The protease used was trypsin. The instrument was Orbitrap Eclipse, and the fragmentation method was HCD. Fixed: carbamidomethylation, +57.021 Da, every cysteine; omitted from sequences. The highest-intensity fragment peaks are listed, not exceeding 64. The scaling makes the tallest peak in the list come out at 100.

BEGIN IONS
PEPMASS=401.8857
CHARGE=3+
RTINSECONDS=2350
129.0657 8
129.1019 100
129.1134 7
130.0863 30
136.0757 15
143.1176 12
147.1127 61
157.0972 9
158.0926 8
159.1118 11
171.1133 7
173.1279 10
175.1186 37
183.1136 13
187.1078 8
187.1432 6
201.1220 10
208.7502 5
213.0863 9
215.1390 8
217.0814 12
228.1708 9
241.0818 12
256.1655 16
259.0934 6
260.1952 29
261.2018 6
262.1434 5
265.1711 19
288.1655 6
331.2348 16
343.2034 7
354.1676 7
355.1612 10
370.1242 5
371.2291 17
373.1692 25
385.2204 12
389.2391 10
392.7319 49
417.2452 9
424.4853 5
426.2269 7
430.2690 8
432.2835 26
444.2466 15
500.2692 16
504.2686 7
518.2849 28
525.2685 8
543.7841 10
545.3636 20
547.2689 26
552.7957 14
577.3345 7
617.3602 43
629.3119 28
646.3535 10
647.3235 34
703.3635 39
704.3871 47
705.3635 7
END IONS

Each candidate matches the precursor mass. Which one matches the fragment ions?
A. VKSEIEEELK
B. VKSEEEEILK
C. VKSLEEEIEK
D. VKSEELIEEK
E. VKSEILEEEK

The peptide is VKSEIEEELK (A). b and y ions matched: 8 for A, 6 for B, 6 for C, 5 for D and 5 for E.

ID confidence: confident
Marked peaks:
| m/z | ion |
|---|---|
| 129.1019 | y1-H2O |
| 130.0863 | y1-NH3 |
| 147.1127 | y1 |
| 228.1708 | b2 |
| 260.1952 | y2 |
| 371.2291 | y3-H2O |
| 389.2391 | y3 |
| 444.2466 | b4 |
| 500.2692 | y4-H2O |
| 518.2849 | y4 |
| 543.7841 | y9-H2O++ |
| 552.7957 | y9++ |
| 629.3119 | y5-H2O |
| 647.3235 | y5 |